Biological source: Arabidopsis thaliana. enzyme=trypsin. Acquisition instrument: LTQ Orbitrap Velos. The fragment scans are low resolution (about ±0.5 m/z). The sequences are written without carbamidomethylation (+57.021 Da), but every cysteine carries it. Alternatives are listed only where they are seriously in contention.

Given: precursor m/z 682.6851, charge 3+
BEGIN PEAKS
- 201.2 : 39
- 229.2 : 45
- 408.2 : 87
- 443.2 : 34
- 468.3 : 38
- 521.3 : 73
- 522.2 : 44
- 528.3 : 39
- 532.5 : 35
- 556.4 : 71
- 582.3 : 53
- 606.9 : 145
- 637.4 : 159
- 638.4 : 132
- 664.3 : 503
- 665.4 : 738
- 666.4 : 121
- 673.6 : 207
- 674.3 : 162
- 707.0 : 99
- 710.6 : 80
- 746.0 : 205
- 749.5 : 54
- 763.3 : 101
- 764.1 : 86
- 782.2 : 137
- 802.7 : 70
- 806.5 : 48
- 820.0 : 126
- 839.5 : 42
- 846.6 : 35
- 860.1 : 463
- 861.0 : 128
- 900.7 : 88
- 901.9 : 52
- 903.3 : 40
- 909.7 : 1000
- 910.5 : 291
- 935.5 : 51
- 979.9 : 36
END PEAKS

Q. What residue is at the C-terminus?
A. Lysine, K.

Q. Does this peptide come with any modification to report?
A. Nope.

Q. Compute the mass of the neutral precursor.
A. 2045.033 Da [(m/z − 1.00728) × 3].

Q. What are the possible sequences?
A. DIVDLADQLKEGDILTCK (secure)

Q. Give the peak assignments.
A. 201.2 is a(2); 229.2 is b(2); 408.2 is y(3); 443.2 is b(4); 521.3 is y(4); 528.3 is a(5); 532.5 is y(9)²⁺; 606.9 is y(16)³⁺; 707.0 is b(13)²⁺; 710.6 is y(12)²⁺; 746.0 is y(13)²⁺; 749.5 is y(6); 763.3 is b(14)²⁺; 802.7 is y(14)²⁺; 806.5 is y(7); 820.0 is b(15)²⁺; 860.1 is y(15)²⁺; 900.7 is y(16)-H2O²⁺; 909.7 is y(16)²⁺; 935.5 is y(8)

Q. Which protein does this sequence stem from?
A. Transcription elongation factor SPT6 homolog (SPT6, A8MS85), residues 1141 to 1158; the same sequence is also encoded elsewhere (other genes: 4).

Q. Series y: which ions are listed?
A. y3, y4, y6, y7, y8, y9, y12, y13, y14, y15 and y16.

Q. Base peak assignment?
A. The peak at m/z 909.7 comes from y(16)²⁺, that is, the last 16 residues (VDLADQLKEGDILTCK), charge 2+.